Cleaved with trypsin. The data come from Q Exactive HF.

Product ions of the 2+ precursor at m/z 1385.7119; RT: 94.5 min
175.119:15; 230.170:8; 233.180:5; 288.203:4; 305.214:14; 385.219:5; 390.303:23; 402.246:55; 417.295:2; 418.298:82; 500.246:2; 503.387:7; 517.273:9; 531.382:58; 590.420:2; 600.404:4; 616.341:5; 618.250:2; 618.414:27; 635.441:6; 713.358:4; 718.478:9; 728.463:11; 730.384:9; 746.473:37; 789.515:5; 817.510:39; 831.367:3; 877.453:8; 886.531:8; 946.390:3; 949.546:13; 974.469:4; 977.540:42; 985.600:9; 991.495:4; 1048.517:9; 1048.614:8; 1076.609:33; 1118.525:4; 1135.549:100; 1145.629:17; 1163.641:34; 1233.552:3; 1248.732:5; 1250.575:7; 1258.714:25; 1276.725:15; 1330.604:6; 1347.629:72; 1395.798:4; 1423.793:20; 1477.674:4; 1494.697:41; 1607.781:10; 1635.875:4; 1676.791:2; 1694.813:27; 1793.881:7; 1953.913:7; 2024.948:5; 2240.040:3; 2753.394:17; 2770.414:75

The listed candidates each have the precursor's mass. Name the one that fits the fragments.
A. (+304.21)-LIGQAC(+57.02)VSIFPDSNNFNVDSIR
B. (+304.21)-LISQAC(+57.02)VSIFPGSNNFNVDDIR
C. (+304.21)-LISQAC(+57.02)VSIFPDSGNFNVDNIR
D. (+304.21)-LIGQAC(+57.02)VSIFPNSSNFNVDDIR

Final answer: C, (+304.21)-LISQAC(+57.02)VSIFPDSGNFNVDNIR. Matched b and y fragment ions: 5 for A, 21 for B, 30 for C and 5 for D.

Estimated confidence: near certain, 99%
Fragment annotation:
  175.119 y1
  288.203 y2
  305.214 tag ion
  385.219 y3-NH3
  390.303 a1
  402.246 y3
  418.298 b1
  500.246 y4-NH3
  503.387 a2
  517.273 y4
  531.382 b2
  590.420 a3
  600.404 b3-H2O
  616.341 y5
  618.250 internal-PDSGNF
  618.414 b3
  713.358 y6-NH3
  718.478 a4
  728.463 b4-H2O
  730.384 y6
  746.473 b4
  789.515 a5
  817.510 b5
  877.453 y7
  949.546 a6
  974.469 y8-NH3
  977.540 b6
  991.495 y8
  1048.517 y9
  1048.614 a7
  1076.609 b7
  1118.525 y10-NH3
  1135.549 y10
  1145.629 b8-H2O
  1163.641 b8
  1233.552 y11-NH3
  1248.732 a9
  1250.575 y11
  1258.714 b9-H2O
  1276.725 b9
  1330.604 y12-NH3
  1347.629 y12
  1395.798 a10
  1423.793 b10
  1477.674 y13-NH3
  1494.697 y13
  1607.781 y14
  1635.875 b12
  1676.791 y15-H2O
  1694.813 y15
  1793.881 y16
  1953.913 y17
  2024.948 y18
  2240.040 y20
  2770.414 prec